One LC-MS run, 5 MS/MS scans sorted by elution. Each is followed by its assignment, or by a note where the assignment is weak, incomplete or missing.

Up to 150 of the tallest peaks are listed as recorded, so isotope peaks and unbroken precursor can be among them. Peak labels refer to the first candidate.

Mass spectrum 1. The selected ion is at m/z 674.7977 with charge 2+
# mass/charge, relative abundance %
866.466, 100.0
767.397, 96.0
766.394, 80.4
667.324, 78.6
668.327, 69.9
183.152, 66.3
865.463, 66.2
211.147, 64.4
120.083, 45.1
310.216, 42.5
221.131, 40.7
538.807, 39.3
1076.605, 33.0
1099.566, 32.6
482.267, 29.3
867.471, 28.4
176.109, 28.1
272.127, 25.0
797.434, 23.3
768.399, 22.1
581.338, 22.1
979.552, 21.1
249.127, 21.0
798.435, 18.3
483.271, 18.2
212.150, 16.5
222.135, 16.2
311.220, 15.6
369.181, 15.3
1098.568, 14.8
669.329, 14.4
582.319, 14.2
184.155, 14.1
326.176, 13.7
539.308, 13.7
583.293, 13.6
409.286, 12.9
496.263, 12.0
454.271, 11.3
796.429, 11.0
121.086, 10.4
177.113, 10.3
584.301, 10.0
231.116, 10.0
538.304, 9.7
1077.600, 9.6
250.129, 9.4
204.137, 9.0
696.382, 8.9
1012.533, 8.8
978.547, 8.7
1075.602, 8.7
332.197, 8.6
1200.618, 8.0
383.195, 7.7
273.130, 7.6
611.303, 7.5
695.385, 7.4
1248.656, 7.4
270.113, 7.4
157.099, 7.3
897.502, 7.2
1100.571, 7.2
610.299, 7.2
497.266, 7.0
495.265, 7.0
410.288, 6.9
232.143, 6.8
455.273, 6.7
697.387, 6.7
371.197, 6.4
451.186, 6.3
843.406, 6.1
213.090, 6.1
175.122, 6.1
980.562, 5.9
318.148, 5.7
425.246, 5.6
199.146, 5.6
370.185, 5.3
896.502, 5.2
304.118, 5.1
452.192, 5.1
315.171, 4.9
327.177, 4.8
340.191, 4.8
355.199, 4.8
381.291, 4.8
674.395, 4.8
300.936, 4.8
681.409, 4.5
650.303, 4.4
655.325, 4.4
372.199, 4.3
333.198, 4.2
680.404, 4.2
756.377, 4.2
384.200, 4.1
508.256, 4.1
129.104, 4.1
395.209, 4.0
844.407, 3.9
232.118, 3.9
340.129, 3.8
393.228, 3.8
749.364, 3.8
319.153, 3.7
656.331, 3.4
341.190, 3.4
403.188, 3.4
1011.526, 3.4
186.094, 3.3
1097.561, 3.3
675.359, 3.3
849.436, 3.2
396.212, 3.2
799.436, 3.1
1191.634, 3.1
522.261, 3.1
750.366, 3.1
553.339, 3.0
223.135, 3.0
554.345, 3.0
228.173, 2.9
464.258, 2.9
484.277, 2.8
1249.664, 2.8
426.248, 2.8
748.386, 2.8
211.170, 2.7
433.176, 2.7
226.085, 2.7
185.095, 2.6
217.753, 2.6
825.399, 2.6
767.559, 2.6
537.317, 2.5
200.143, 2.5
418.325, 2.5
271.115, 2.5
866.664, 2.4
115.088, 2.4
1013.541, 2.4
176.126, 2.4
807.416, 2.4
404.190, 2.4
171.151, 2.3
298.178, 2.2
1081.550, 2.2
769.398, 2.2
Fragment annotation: y1 = 175.122 | y3 = 393.228 | y4 = 508.256 | y5 = 655.325 | y6 = 756.377 | y7 = 843.406 | y7-H2O = 825.399 | b2-H2O = 226.085 | b3-H2O = 340.129 | imm. F = 120.083 | imm. F 13C = 121.086 | y5 13C = 656.331 | y7 13C = 844.407
Peptide: ENNM(+15.99)STFDAFR as its M+1 isotope
Certainty: moderate
Precursor neutral mass: 1347.581 Da (M+1 peak)

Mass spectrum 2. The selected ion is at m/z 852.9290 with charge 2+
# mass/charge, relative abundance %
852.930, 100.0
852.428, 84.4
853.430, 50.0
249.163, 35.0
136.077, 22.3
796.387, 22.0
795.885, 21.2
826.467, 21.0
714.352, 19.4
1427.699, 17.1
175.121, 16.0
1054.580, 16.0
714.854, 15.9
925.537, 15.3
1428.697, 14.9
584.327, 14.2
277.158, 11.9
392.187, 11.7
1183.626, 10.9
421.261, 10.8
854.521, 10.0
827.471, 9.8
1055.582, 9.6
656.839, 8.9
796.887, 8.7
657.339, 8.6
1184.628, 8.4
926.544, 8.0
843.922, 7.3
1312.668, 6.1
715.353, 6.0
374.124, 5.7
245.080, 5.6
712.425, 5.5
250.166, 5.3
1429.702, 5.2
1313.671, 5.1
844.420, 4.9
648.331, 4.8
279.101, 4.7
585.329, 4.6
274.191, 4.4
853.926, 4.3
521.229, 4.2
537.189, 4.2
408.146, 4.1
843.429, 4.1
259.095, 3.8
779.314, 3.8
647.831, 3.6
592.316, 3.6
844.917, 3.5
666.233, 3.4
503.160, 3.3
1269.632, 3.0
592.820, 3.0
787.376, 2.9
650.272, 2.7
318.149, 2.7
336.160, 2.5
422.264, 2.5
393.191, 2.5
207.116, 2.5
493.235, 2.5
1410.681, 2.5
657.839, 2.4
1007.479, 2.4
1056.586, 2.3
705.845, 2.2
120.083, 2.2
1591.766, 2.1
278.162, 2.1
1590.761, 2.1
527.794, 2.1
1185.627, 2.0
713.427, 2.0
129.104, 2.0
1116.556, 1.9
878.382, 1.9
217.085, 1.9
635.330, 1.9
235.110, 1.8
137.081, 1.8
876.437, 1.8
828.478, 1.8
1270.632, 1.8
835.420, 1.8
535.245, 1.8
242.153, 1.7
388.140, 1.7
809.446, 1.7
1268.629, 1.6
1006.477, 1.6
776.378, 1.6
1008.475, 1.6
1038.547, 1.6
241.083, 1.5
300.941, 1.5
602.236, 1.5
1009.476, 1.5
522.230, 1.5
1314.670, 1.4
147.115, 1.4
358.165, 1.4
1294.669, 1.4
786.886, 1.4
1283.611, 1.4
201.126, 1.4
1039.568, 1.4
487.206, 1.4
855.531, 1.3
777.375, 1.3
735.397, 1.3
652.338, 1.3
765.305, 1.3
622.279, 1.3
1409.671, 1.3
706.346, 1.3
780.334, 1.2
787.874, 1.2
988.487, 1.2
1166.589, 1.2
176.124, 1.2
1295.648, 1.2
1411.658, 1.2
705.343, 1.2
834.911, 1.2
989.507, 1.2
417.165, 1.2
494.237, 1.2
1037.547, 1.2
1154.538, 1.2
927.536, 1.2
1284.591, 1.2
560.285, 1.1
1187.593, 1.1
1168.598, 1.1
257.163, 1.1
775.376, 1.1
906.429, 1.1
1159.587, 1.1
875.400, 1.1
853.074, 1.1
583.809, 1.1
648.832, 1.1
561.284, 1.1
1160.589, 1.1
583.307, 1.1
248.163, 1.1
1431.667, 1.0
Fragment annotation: y1 = 175.121 | y2 = 274.191 | y3 = 421.261 | y4 = 584.327 | y5 = 712.425 | y6 = 826.467 | y7 = 925.537 | y8 = 1054.580 | y8 2+ = 527.794 | y9 = 1183.626 | y9 2+ = 592.316 | y10 = 1312.668 | y10 2+ = 656.839 | y11 = 1427.699 | y11 2+ = 714.352 | y12 = 1590.761 | y12 2+ = 795.885 | b2 = 277.158 | b3 = 392.187 | b4 = 521.229 | b5 = 650.272 | b6 = 779.314 | b7 = 878.382 | y2-NH3 = 257.163 | y6-NH3 = 809.446 | y8-NH3 = 1037.547 | y9-NH3 = 1166.589 | y9-H2O 2+ = 583.307 | y9-NH3 2+ = 583.809 | y10-H2O = 1294.669 | y10-NH3 = 1295.648 | y10-H2O 2+ = 647.831 | y10-NH3 2+ = 648.331 | y11-NH3 = 1410.681 | y11-H2O 2+ = 705.343 | y11-NH3 2+ = 705.845 | y12-H2O 2+ = 786.886 | y12-NH3 2+ = 787.376 | a2 = 249.163 | a4 = 493.235 | a5 = 622.279 | precursor-H2O 2+ = 843.429 | precursor-NH3 2+ = 843.922 | precursor 2+ = 852.428 | int. DE-CO = 217.085 | int. EE-H2O = 241.083 | int. DE = 245.080 | int. EE = 259.095 | int. YD = 279.101 | int. EEV = 358.165 | int. DEE = 374.124 | int. EEE = 388.140 | int. YDE = 408.146 | int. EEEV = 487.206 | int. YDEE = 537.189 | imm. F = 120.083 | imm. Y = 136.077 | imm. Y 13C = 137.081 | y1 13C = 176.124 | a2 13C = 250.166 | b2 13C = 278.162 | b3 13C = 393.191 | y3 13C = 422.264 | a4 13C = 494.237 | b4 13C = 522.230 | y4 13C = 585.329 | y9 2+ 13C = 592.820 | y10-NH3 2+ 13C = 648.832 | y10 2+ 13C = 657.339 | y10 2+ 13C2 = 657.839 | y11-NH3 2+ 13C = 706.346 | y5 13C = 713.427 | y11 2+ 13C = 714.854 | y11 2+ 13C2 = 715.353 | y12-NH3 2+ 13C = 787.874 | y12 2+ 13C = 796.387 | y12 2+ 13C2 = 796.887 | y6 13C = 827.471 | y6 13C2 = 828.478 | precursor-NH3 2+ 13C = 844.420 | precursor-NH3 2+ 13C2 = 844.917 | precursor 2+ 13C = 852.930 | precursor 2+ 13C2 = 853.430 | precursor 2+ 13C3 = 853.926 | y7 13C = 926.544 | y8-NH3 13C = 1038.547 | y8 13C = 1055.582 | y8 13C2 = 1056.586 | y9 13C = 1184.628 | y9 13C2 = 1185.627 | y10 13C = 1313.671 | y10 13C2 = 1314.670 | y11 13C = 1428.697 | y11 13C2 = 1429.702 | y12 13C = 1591.766
Peptide: IYDEEEVNKYFVR as its M+1 isotope
Certainty: very strong
Bonds covered: 12 of 12
Precursor neutral mass: 1703.843 Da (M+1 peak)
Order taken from the database: none

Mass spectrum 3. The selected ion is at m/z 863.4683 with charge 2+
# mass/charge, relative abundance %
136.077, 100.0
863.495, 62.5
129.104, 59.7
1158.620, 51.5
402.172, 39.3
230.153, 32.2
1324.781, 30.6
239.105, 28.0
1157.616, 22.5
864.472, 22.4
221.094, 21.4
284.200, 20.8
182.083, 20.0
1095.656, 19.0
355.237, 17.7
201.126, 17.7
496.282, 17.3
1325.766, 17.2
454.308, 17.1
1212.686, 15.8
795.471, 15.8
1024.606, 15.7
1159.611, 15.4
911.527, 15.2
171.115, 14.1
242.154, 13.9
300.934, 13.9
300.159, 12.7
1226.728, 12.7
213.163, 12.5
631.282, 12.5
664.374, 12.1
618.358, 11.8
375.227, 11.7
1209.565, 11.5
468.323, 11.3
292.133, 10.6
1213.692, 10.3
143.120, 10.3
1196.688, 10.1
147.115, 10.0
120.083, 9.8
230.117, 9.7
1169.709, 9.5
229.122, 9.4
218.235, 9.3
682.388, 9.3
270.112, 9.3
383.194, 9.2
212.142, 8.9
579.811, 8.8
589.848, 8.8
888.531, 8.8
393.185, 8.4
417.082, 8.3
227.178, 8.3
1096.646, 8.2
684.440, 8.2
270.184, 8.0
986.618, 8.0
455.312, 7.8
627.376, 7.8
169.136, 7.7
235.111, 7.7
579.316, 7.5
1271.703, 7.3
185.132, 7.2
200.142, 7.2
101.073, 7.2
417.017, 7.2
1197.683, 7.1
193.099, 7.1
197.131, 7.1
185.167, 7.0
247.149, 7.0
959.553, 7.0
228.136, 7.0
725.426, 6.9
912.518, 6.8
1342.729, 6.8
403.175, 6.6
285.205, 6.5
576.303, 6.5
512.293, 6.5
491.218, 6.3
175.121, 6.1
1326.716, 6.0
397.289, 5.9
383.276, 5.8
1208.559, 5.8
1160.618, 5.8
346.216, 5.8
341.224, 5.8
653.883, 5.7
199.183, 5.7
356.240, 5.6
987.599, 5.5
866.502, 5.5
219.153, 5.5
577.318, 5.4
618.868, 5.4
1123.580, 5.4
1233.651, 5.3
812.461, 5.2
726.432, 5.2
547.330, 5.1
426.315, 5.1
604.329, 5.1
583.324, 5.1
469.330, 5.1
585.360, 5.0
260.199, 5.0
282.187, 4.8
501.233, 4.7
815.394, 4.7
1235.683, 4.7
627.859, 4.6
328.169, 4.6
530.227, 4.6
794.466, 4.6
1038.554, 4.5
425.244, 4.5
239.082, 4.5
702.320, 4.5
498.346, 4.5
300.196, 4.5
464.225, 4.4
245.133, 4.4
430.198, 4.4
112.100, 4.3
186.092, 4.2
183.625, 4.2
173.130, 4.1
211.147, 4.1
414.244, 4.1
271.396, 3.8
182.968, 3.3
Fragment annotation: y1 = 182.083 | y2 = 239.105 | y3 = 402.172 | y5 = 530.227 | y6 = 631.282 | y7 = 702.320 | y8 = 815.394 | b2 = 230.153 | b7 = 725.426 | b8 = 812.461 | b9 = 911.527 | b10 = 1024.606 | b11 = 1095.656 | b12 = 1196.688 | b14 = 1324.781 | y2-H2O = 221.094 | b2-H2O = 212.142 | b12-H2O 2+ = 589.848 | b13-H2O 2+ = 618.358 | b14-H2O 2+ = 653.883 | int. ATG = 230.117 | int. PGD = 270.112 | int. VLA = 284.200 | int. GAY = 292.133 | int. LSV = 300.196 | int. PGDI = 383.194 | int. PGDIL = 496.282 | imm. Y = 136.077 | int. VLA 13C = 285.205 | y3 13C = 403.175 | b7 13C = 726.432 | b12 13C = 1197.683
Peptide: TKPGDILSVLATGAYGY
Certainty: very strong
Bonds covered: 10 of 16
Precursor neutral mass: 1724.922 Da
Order taken from the database: T1-K2, P3-L7, G13-A14

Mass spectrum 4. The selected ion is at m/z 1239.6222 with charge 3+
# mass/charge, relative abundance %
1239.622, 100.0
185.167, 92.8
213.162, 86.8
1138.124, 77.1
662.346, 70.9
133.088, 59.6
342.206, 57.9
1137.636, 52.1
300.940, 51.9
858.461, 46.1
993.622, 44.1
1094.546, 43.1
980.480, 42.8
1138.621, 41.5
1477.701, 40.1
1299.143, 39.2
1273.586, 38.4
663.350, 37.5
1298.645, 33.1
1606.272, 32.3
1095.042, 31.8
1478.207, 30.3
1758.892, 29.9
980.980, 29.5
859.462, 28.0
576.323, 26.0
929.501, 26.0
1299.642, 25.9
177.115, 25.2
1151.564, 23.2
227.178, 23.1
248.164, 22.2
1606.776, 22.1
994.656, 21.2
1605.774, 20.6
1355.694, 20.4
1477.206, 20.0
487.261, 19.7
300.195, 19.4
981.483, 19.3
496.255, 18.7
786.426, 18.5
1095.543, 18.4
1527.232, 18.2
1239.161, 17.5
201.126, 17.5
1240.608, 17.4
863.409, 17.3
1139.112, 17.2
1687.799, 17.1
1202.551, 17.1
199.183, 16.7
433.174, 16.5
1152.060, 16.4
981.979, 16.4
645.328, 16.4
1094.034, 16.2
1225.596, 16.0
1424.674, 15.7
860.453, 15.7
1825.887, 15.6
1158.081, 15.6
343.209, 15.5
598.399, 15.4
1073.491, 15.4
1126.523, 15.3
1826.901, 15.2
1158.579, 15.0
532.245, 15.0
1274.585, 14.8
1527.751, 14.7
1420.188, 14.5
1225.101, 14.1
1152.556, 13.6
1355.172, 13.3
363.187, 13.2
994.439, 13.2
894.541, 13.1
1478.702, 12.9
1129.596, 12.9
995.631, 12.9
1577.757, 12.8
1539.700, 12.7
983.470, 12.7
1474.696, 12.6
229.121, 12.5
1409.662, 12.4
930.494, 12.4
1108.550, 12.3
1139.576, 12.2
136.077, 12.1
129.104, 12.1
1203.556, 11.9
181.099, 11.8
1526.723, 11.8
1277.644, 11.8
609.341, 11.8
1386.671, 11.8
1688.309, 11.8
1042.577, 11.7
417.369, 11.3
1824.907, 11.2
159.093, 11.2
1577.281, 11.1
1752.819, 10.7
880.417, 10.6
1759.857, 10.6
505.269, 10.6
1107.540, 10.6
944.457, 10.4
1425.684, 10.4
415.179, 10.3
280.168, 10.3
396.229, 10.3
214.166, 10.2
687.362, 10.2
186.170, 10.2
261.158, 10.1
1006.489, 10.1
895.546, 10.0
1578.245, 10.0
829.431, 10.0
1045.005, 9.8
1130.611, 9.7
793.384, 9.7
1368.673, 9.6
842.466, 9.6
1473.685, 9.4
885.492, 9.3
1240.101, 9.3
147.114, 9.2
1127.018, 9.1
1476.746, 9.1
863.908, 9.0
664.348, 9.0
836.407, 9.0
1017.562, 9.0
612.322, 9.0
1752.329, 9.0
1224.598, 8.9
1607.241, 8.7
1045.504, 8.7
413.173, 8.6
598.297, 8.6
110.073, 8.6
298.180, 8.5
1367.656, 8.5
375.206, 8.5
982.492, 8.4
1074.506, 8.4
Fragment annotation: y1 = 147.114 | y2 = 248.164 | y3 = 363.187 | y6 = 662.346 | y7 = 793.384 | y8 = 880.417 | y9 = 994.439 | y10 = 1107.540 | y12 = 1277.644 | y16 = 1824.907 | y19 2+ = 1094.034 | y20 2+ = 1151.564 | y22 2+ = 1298.645 | y23 2+ = 1355.172 | y25 2+ = 1477.206 | y26 2+ = 1526.723 | y27 2+ = 1577.281 | y28 2+ = 1605.774 | b2 = 213.162 | b3 = 342.206 | b4 = 505.269 | b9 = 1006.489 | b19 2+ = 1126.523 | y1-H2O = 129.104 | b4-H2O = 487.261 | b6-H2O = 645.328 | b24-NH3 2+ = 1409.662 | a2 = 185.167 | imm. H = 110.073 | imm. Y = 136.077 | imm. W = 159.093 | a2 13C = 186.170 | b2 13C = 214.166 | b3 13C = 343.209 | y6 13C = 663.350 | y6 13C2 = 664.348 | y10 13C = 1108.550 | b19 2+ 13C = 1127.018 | y20 2+ 13C = 1152.060 | y20 2+ 13C2 = 1152.556 | y22 2+ 13C = 1299.143 | y22 2+ 13C2 = 1299.642 | y25 2+ 13C = 1477.701 | y25 2+ 13C2 = 1478.207 | y25 2+ 13C3 = 1478.702 | y26 2+ 13C = 1527.232 | y28 2+ 13C = 1606.272 | y28 2+ 13C2 = 1606.776
Peptide: IVEYGTVDEIFFN(+0.98)PQHPYTWGLLNSMPTTDTK as its M+2 isotope
Certainty: weak
Close rivals: IVEYGTVDEIFFNPQ(+0.98)HPYTWGLLNSMPTTDTK as its M+2 isotope [very weak]
Precursor neutral mass: 3715.845 Da (M+2 peak)

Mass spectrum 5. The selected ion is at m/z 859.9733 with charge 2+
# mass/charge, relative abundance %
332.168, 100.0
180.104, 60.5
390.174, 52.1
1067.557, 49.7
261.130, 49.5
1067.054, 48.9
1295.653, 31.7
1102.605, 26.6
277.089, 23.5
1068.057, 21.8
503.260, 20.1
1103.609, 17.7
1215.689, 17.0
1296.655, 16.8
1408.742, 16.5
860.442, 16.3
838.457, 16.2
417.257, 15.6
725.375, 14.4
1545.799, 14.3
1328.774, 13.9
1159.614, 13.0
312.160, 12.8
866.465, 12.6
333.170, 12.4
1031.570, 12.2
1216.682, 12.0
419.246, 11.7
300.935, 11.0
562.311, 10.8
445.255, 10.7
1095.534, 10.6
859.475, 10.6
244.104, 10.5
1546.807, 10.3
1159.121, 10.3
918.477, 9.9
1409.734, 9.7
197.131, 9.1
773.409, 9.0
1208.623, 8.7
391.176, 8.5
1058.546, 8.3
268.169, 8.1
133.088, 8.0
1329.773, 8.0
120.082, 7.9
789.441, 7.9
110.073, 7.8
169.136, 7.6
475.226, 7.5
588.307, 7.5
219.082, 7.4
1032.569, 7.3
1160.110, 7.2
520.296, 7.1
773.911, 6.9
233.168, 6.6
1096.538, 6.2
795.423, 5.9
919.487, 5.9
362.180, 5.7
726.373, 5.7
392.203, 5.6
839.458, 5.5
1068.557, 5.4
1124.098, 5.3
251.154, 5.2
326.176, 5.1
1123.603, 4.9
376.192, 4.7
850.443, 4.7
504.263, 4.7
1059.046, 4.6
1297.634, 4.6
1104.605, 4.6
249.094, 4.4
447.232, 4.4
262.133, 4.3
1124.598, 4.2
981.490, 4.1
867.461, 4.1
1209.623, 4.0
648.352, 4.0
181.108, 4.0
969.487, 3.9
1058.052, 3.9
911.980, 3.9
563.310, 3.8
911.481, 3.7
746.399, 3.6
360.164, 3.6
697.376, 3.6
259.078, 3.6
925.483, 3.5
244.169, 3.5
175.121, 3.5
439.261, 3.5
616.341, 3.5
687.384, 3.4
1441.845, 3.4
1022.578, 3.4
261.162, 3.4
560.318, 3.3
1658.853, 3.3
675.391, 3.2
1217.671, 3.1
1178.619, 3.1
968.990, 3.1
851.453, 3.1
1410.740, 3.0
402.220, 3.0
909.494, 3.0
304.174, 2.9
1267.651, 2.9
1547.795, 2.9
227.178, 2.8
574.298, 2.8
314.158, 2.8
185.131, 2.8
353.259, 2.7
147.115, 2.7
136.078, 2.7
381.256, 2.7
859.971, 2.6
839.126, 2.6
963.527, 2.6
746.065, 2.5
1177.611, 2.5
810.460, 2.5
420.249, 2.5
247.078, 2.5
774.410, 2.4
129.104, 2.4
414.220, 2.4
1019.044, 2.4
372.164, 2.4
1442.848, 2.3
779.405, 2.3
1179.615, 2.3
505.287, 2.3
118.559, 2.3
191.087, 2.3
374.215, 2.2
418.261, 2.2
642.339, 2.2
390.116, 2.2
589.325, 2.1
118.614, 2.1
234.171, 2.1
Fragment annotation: y1 = 147.115 | y4 = 392.203 | y5 = 505.287 | y6 = 562.311 | y7 = 675.391 | y8 = 789.441 | y9 = 918.477 | y10 = 1031.570 | y11 = 1102.605 | y12 = 1215.689 | y13 = 1328.774 | y14 = 1441.845 | b2 = 277.089 | b3 = 390.174 | b4 = 503.260 | b5 = 616.341 | b6 = 687.384 | y1-H2O = 129.104 | y2-NH3 = 261.130 | b2-H2O = 259.078 | b3-CH4SO = 326.176 | b3-H2O = 372.164 | b4-CH4SO = 439.261 | a2 = 249.094 | a3 = 362.180 | precursor 2+ = 859.475 | y2-NH3 13C = 262.133 | b3 13C = 391.176 | b4 13C = 504.263 | y6 13C = 563.310 | precursor 2+ 13C = 859.971 | y9 13C = 919.487 | y10 13C = 1032.569 | y11 13C = 1103.609 | y11 13C2 = 1104.605 | y12 13C = 1216.682 | y13 13C = 1329.773 | y14 13C = 1442.848
Peptide: M(+15.99)EILIALENIGLGGMK as its M+1 isotope
Certainty: very strong
Bonds covered: 12 of 15
Precursor neutral mass: 1717.932 Da (M+1 peak)
Order taken from the database: M1-E2, G13-M15

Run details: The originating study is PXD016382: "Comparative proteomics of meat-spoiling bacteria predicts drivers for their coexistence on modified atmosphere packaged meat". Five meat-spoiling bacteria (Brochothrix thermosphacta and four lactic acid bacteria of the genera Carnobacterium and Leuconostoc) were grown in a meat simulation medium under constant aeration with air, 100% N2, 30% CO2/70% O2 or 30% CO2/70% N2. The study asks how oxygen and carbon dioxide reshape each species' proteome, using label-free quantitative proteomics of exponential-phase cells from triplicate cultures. Digested with trypsin. Mass spectrometer Q Exactive HF-X, fragmentation HCD.